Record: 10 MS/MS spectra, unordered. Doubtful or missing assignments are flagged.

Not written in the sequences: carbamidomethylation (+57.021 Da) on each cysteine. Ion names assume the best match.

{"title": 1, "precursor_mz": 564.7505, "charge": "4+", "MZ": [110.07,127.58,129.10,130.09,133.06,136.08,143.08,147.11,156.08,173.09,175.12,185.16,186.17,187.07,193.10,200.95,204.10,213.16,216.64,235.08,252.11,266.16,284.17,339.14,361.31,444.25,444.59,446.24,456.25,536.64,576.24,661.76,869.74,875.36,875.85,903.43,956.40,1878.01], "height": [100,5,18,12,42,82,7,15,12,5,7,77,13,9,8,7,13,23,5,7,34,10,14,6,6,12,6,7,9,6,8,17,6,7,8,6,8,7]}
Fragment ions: none
Best candidate: unknown
Observed mass: 2254.973 Da

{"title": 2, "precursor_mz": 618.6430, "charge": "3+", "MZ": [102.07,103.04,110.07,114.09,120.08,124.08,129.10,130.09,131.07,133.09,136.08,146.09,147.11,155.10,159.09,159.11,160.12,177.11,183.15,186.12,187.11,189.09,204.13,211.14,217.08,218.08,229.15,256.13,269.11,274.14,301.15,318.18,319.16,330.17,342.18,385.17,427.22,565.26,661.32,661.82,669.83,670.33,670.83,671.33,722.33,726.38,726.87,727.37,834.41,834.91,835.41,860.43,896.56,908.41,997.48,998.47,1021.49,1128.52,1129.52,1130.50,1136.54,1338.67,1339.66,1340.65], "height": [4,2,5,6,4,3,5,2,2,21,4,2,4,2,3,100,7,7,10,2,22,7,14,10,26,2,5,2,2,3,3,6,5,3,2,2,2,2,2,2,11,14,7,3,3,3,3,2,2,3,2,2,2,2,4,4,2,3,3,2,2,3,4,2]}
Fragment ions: none
Best candidate: no reliable match
Observed mass: 1852.907 Da

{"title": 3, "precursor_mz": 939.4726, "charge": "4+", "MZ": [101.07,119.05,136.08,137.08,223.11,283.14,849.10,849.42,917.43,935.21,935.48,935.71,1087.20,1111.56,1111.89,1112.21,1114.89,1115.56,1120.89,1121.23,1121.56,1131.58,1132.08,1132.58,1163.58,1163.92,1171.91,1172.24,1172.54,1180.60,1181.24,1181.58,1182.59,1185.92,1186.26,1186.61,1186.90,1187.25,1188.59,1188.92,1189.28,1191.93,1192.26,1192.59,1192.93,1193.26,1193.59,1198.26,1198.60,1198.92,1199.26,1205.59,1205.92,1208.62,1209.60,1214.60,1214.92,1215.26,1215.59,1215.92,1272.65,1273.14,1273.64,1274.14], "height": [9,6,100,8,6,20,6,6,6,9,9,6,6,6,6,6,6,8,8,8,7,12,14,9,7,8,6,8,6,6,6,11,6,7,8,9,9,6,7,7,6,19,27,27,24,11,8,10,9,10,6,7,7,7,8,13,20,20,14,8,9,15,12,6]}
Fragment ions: none
Best candidate: unknown
Observed mass: 3753.861 Da

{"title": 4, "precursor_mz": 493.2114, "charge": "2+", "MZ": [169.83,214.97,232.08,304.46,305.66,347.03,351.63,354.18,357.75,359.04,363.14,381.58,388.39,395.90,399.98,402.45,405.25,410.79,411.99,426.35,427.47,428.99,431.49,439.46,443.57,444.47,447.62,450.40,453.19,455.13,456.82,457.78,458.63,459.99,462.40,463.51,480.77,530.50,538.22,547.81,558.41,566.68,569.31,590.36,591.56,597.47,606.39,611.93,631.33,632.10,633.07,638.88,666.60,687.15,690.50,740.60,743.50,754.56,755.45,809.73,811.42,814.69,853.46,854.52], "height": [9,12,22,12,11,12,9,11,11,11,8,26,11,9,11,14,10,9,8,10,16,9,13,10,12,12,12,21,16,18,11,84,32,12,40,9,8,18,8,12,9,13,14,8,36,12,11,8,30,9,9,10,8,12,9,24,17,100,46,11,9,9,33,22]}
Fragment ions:
m/z 754.56: b7
m/z 755.45: y7
m/z 232.08: y2
m/z 402.45: y4
m/z 569.31: y5
m/z 811.42: b8
Best candidate: MVDAS(+79.97)AVGR
ID confidence: firm
Mods: phosphorylation on S5
Elemental formula: C36H65N12O16PS
Mass error: -1.8 ppm
Intensity explained: 19%
Observed mass: 984.408 Da

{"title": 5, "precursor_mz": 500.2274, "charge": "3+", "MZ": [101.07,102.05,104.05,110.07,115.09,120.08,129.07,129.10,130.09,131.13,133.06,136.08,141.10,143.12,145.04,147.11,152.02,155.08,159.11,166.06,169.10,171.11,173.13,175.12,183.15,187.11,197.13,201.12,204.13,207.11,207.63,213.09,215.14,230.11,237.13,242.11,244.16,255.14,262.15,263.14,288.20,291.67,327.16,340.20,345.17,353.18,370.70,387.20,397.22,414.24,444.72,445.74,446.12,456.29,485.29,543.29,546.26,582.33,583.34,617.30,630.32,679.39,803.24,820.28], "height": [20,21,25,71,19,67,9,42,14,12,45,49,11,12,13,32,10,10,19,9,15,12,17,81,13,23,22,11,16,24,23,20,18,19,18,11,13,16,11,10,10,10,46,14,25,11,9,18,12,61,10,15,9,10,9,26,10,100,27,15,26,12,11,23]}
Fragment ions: none
Best candidate: no peptide assigned
Observed mass: 1497.660 Da

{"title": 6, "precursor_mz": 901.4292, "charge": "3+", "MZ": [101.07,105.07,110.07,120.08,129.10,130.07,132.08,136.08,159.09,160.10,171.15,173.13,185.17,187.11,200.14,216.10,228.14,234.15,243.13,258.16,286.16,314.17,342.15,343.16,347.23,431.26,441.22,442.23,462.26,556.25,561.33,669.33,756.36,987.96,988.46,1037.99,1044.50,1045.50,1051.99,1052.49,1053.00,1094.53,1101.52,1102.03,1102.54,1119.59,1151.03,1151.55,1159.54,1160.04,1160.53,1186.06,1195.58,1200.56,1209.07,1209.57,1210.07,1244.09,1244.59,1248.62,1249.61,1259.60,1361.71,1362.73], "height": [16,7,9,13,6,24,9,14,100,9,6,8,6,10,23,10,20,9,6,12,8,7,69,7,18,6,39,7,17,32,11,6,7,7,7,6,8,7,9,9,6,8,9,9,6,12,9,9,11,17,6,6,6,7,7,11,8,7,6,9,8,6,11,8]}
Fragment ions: none
Best candidate: none found
Observed mass: 2701.266 Da

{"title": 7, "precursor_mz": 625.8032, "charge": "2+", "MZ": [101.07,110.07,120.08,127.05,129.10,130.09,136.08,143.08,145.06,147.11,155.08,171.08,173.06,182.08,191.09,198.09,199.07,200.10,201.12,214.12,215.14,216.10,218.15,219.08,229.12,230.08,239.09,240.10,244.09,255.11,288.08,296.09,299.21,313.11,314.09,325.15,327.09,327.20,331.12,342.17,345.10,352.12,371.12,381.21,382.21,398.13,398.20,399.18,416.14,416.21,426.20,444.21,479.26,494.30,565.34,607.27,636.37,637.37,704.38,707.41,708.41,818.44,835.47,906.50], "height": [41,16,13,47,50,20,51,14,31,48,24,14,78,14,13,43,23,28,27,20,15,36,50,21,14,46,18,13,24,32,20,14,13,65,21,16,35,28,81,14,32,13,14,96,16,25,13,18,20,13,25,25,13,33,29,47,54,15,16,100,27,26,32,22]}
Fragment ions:
m/z 331.12: y3
m/z 173.06: b2
m/z 129.10: y1-18
m/z 218.15: y2
m/z 147.11: y1
m/z 835.47: y7
m/z 145.06: a2
m/z 200.10: y2-18
m/z 818.44: y7-17
m/z 444.21: y4
m/z 398.13: b3-18
m/z 155.08: b2-18
m/z 416.14: b3
m/z 704.38: y6-18
Best candidate: TAY(+79.97)LPT(+79.97)LIAK
ID confidence: fair
Alternative assignments: T(+79.97)AYLPT(+79.97)LIAK (speculative)
Observed mass: 1249.592 Da

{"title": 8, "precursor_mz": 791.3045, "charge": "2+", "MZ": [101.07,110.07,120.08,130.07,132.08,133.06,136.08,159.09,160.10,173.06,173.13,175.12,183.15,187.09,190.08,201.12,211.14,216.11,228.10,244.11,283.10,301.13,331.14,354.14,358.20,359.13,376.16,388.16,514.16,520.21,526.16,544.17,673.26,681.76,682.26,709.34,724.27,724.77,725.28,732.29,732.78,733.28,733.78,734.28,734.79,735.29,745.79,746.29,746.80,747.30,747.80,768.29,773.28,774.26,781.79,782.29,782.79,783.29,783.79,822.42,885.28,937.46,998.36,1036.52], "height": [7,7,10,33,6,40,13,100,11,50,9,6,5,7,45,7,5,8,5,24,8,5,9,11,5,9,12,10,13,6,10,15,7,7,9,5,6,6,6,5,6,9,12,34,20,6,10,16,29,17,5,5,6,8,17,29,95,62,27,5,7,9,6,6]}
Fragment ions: none
Best candidate: no reliable match
Observed mass: 1580.594 Da

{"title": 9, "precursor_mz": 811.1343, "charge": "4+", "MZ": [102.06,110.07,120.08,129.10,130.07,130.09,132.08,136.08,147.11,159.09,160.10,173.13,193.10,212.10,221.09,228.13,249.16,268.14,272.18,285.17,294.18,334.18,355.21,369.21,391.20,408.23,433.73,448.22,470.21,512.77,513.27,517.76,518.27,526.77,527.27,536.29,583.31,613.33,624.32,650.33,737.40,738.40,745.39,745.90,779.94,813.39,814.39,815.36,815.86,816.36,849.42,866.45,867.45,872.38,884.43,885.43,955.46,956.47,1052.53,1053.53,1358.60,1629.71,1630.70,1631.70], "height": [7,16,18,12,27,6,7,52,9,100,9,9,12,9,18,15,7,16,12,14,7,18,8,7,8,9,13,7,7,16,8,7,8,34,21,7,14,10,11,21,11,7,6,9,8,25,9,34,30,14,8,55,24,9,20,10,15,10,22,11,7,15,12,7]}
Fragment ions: none
Best candidate: unassigned
Observed mass: 3240.508 Da

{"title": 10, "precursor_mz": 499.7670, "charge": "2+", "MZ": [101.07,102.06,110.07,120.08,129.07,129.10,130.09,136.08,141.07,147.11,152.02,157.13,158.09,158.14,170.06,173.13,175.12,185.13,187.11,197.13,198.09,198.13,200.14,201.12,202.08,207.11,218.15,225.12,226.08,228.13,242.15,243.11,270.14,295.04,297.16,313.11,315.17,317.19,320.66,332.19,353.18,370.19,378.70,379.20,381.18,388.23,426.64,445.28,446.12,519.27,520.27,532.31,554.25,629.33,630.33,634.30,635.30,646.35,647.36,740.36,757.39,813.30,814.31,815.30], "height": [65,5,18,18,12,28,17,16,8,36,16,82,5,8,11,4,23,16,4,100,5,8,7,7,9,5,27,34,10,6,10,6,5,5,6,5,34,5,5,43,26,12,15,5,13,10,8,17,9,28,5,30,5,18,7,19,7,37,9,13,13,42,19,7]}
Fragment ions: none
Best candidate: no confident match
Observed mass: 997.519 Da

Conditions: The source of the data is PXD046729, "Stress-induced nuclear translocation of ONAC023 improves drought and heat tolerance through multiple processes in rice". The biological material was derived from Oryza sativa. The study asks how the rice NAC transcription factor ONAC023 is moved into the nucleus under drought and heat stress. Anti-FLAG immunoprecipitation followed by mass spectrometry was done on seedlings of a line overexpressing FLAG-tagged ONAC023 and on wild-type seedlings, after drought or heat stress, in two repeats, to find interacting proteins. Recorded on LTQ Orbitrap Velos. The fragment scans are low resolution (about ±0.5 m/z).